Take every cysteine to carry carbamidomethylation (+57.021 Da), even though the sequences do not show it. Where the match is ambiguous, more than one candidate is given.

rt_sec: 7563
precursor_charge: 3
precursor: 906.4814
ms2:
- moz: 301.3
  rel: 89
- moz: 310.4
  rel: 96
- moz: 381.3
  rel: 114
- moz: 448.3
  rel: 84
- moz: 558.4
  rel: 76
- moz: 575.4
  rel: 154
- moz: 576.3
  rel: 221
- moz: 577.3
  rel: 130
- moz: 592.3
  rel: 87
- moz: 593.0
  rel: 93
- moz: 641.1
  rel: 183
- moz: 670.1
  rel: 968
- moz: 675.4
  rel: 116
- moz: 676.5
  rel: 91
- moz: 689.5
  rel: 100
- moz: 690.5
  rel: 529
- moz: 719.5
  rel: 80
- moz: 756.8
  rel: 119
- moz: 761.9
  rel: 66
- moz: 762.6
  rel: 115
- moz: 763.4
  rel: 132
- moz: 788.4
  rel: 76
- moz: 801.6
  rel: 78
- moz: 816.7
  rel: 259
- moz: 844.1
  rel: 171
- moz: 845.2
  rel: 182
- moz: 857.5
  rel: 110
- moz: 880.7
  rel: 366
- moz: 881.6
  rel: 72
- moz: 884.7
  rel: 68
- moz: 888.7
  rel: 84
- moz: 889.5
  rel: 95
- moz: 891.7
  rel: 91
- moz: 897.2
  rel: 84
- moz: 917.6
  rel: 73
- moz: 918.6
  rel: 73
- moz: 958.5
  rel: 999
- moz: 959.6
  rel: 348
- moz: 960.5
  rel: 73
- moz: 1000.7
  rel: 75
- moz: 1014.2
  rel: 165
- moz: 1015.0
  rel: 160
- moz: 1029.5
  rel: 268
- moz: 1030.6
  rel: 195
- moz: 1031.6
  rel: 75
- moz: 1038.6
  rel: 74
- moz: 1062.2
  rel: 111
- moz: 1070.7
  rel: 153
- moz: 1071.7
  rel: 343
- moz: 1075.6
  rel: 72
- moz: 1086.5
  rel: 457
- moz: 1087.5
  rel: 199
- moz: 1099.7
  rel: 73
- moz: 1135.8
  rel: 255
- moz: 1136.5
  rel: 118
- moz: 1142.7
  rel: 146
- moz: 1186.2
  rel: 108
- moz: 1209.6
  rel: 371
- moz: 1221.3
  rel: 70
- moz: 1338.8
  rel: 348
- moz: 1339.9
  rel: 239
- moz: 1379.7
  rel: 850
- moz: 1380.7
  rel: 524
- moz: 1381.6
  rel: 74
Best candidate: YPGGGPQSINDPPVPVIAPVSGGIFPGK
Reliability: fairly high
Alternative assignments: -
Formula: C126H193N31O36 | Calculated monoisotopic mass: 2716.4225 Da | Share of listed intensity explained: 65% | Bond coverage: 11 of 27 | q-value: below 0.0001 | Residues the ladder does not order: Y1-I9, N10-D11, P15-V16, P19-S21, G22-I24, P26-K28
Identified fragments: 301.3 [y3], 448.3 [y4], 592.3 [b12^2+], 670.1 [y14^2+], 675.4 [y7], 690.5 [b14^2+], 719.5 [y15^2+], 788.4 [b16^2+], 816.7 [y17^2+], 845.2 [b17^2+], 857.5 [b9], 880.7 [b18^2+], 958.5 [y10], 959.6 [y10 isotope], 1029.5 [y11], 1030.6 [y11 isotope], 1086.5 [b11], 1087.5 [b11 isotope], 1135.8 [b24^2+], 1142.7 [y12], 1209.6 [b25^2+], 1338.8 [y14], 1339.9 [y14 isotope], 1379.7 [b14], 1380.7 [b14 isotope]

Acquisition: This sample is of Magallana gigas origin. Sample conditions: material: gill mitochondria; extract: phosphoprotein-enriched mitochondrial proteins. Enzyme used for proteolysis: trypsin. Tandem mass spectra were obtained by CID. Fragment tolerance: 0.5 m/z.